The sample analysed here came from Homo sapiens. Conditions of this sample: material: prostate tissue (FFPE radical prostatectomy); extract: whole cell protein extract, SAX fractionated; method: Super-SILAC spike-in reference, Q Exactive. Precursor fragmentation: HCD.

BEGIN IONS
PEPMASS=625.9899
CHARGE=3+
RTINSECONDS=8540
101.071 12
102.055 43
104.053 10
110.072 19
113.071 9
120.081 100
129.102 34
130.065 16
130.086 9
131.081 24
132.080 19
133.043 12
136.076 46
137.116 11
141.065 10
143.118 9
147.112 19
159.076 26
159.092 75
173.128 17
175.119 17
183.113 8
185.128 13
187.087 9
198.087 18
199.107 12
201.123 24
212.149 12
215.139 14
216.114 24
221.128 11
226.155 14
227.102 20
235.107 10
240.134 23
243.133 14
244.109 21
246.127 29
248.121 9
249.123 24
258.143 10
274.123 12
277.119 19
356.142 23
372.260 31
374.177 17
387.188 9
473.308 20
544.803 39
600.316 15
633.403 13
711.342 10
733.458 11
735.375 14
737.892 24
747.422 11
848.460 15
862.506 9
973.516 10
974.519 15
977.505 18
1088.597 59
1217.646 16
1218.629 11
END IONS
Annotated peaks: imm. F 120.081, imm. W 159.092, y9 1088.597, imm. E 102.055, y9++ 544.803, y1-H2O 129.102, y3 372.260, b2 159.076, int. GW-CO 216.114, int. EF-CO 249.123, y13++ 737.892, a2 131.081, int. SI 201.123, int. GSI-H2O 240.134, int. GW 244.109, y4 473.308, int. EP 227.102, int. EF 277.119, y1 147.112, b3-H2O 198.087, int. SI-CO 173.128, y10 1217.646, y8-NH3 974.519, y10-H2O++ 600.316, int. PK 226.155, int. IE 243.133, int. LT 215.139, int. TP 199.107, y6 733.458, int. GSI 258.143, b2-H2O 141.065, y1-NH3 130.086, int. GSIE 387.188, y7 862.506, int. SI-H2O 183.113
Candidates, best first: {"ASGWGSIEPEEFLTPKK": "99%"}
Formula: C86H130N20O27; Intensity explained: 67%; Bond coverage: 9 of 16; Protein: Prostate-specific antigen (KLK3, P07288); Protein positions: 154-170; Measured neutral mass: 1874.948 Da